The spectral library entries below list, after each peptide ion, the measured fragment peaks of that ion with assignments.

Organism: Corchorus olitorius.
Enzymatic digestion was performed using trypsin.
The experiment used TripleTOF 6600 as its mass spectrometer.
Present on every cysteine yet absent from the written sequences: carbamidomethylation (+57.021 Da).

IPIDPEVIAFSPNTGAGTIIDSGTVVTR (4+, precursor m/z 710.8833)
212.10(1) int PN
227.11(2) int PE
230.11(1) int TGA
240.13(1)
262.16(1)
276.17(2) y2
313.15(3) int PNT
326.16(4)
326.20(2)
342.14(2)
345.17(1)
370.18(2) int PNTG
375.23(2) y3
411.23(1)
417.21(1)
439.25(5) b4
441.20(3) int DPEV
474.31(2) y4
498.24(1) int PNTGAG
510.27(2)
536.27(2)
537.31(2)
554.27(3)
564.24(2)
575.36(2) y5
581.26(2)
601.36(2)
631.32(2)
632.37(7) y6
651.33(3) int PIDPEV
657.35(2) int PEVIAF
665.34(2) b6
668.29(2)
676.32(2)
684.36(2)
694.31(2)
713.35(1)
719.41(13) y7
720.43(5)
720.95(2)
746.40(1) b7-H2O
748.41(2)
764.42(34) b7
767.91(2)
816.45(2) y8-H2O
817.44(2)
828.42(2)
834.42(100) y8
835.49(2)
877.51(7) b8
878.49(2)
929.49(2) y9-H2O
947.52(9) y9
947.58(3)
948.55(15) b9
1095.61(2) b10
1164.63(2) b11-H2O
1165.61(1)
1166.63(2)
1200.67(2) y12-H2O
1218.62(1)
1218.69(2) y12
1219.73(1)
1346.74(2) y14
Conf.: high

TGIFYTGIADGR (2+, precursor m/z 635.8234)
221.12(5)
227.16(7)
232.14(40) y2
238.11(5)
241.14(5)
244.15(12)
256.19(5)
272.17(16)
283.13(9)
318.17(7)
351.20(7)
351.69(7)
357.19(7)
390.21(14)
412.20(7)
418.20(14) y4
419.23(25) b4
423.21(7)
455.25(7)
509.26(10)
516.29(16)
531.21(7)
581.36(7)
588.31(23) y6
588.36(7)
627.33(8)
673.37(7)
689.35(42) y7
705.40(10)
748.37(7)
783.42(7)
798.43(7)
834.44(7)
852.41(100) y8
853.40(12)
853.45(18) b8
854.17(10)
868.38(23)
923.42(10)
980.42(7)
981.47(9) y9-H2O
999.48(64) y9
1000.46(15)
1000.52(23)
1020.51(7)
1039.54(5)
1054.36(5)
1096.62(5)
1167.48(4)
1170.61(7)
1186.53(5)
1199.60(7)
1237.35(3)
1247.61(3)
1257.60(3)
1257.70(3)
1335.60(3)
1336.64(10)
1336.72(2)
1378.58(2)
1378.68(2)
1401.55(4)
1445.80(3)
1487.73(9)
Conf.: high